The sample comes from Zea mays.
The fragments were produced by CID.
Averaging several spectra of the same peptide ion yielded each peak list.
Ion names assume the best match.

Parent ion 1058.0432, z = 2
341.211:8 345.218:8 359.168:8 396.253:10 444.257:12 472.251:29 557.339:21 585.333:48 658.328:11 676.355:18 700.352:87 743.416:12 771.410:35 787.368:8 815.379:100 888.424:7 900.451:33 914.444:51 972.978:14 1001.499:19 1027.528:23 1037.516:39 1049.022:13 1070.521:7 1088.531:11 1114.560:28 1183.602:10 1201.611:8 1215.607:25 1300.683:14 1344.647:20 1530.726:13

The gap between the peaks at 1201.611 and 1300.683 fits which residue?
They sit 99.072 apart, and that matches valine (V) (residue mass 99.068).

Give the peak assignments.
341.21 is b(4) | 345.22 is y(3) | 444.26 is a(5) | 472.25 is b(5) | 557.34 is a(6) | 585.33 is b(6) | 700.35 is y(6) | 743.42 is a(7) | 771.41 is b(7) | 815.38 is y(7) | 900.45 is b(8) | 914.44 is y(8) | 972.98 is y(17)(2+) | 1001.50 is b(9) | 1027.53 is y(9) | 1049.02 is precursor-H2O(2+) | 1070.52 is b(10)-H2O | 1088.53 is b(10) | 1114.56 is y(10) | 1183.60 is b(11)-H2O | 1201.61 is b(11) | 1215.61 is y(11) | 1300.68 is b(12) | 1344.65 is y(12) | 1530.73 is y(13)

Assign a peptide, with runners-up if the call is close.
GIIGMLWETSLVDPEEGIR
Confidence: 99%

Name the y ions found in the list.
y3, y6, y7, y8, y9, y10, y11, y12, y13 and y17.

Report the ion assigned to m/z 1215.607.
The annotation at m/z 1215.607 is y(11), which stands for the last 11 residues (TSLVDPEEGIR), charge 1+.